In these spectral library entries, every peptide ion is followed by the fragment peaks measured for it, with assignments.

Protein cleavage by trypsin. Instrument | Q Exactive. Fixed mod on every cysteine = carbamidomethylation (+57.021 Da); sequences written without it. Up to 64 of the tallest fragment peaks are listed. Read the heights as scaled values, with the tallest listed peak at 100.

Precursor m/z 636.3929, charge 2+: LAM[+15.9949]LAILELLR
155.082: 5
157.133: 24 (a2)
159.092: 18
167.081: 4
169.133: 17
173.129: 9
175.119: 51 (y1)
183.149: 6
185.128: 35 (b2)
187.145: 58
201.123: 10
202.054: 5
203.103: 4
211.144: 7
215.139: 29 (int LE-28)
219.080: 8 (int AM[+15.9949])
227.102: 7
233.132: 38 (int M[+15.9949]L-28)
233.165: 7
240.134: 6
243.135: 14 (int LE)
255.147: 5
258.109: 5
261.127: 8 (int M[+15.9949]L)
261.157: 8
267.149: 5
268.167: 10 (b3-64)
274.187: 20
288.203: 8 (y2)
298.211: 5 (int LAI)
304.168: 6 (a3)
311.141: 5
332.164: 79 (b3)
358.180: 7
401.287: 18 (y3)
403.202: 19 (int AM[+15.9949]LA)
445.247: 7 (b4)
452.287: 11 (b5-64)
516.287: 8 (b5)
530.330: 22 (y4)
643.416: 65 (y5)
651.312: 7
697.356: 6
756.498: 78 (y6)
795.396: 18
827.535: 100 (y7)
846.444: 10
908.474: 8
940.620: 52 (y8)
1023.663: 19 (y9-64)
P(correct): 0.99

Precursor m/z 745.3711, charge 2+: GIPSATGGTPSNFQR
167.082: 23 (int PS-18)
185.093: 23 (int PS)
238.119: 46 (int PSA-18)
253.114: 11
256.130: 22 (int PSA)
651.318: 18 (y5)
660.327: 50 (y13(2+))
748.376: 100 (y6)
906.450: 22 (y8)
963.460: 95 (y9)
1064.510: 75 (y10)
1135.553: 40 (y11)
1222.594: 63 (y12)
1319.644: 24 (y13)
P(correct): 0.99

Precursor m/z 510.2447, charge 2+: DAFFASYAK
72.081: 33
74.061: 3
75.784: 2
84.045: 4
84.081: 5 (Imm-K-17)
86.097: 78
86.102: 4
87.056: 2
88.040: 3 (a1)
101.071: 3
102.055: 10
110.072: 3
117.103: 3
120.072: 4
120.081: 100 (Imm-F)
120.090: 5
129.102: 15 (y1-18)
130.086: 3 (y1-17)
136.076: 16 (Imm-Y)
141.066: 5
143.119: 3
147.113: 16 (y1)
157.133: 14
159.077: 39 (a2)
159.090: 4
175.119: 10
185.129: 5
185.165: 9
187.072: 24 (b2)
197.128: 4
199.181: 3
201.123: 8 (y2-17)
213.160: 3
217.134: 4
218.150: 12 (y2)
223.108: 10
245.129: 3
260.107: 8
267.149: 9 (int FF-28)
295.145: 3 (int FF)
334.139: 4 (b3)
360.970: 18
493.252: 5
539.279: 18 (y5)
595.281: 3
606.330: 5
609.335: 3
612.350: 5
686.352: 19 (y6)
833.422: 5 (y7)
834.425: 10
837.395: 4
P(correct): 0.99

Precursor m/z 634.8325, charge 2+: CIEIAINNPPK
92.276: 26
120.081: 19
129.102: 24 (y1-18)
133.043: 22 (a1)
136.075: 20
147.113: 15 (y1)
171.076: 19
173.006: 18
173.129: 31
175.119: 21
201.123: 21
203.121: 18
216.098: 18
246.127: 100 (a2)
272.173: 54
274.121: 30 (b2)
341.217: 22 (y3)
362.029: 18
403.164: 27 (b3)
614.468: 16
753.423: 21 (y7)
995.556: 19 (y9)
P(correct): 0.90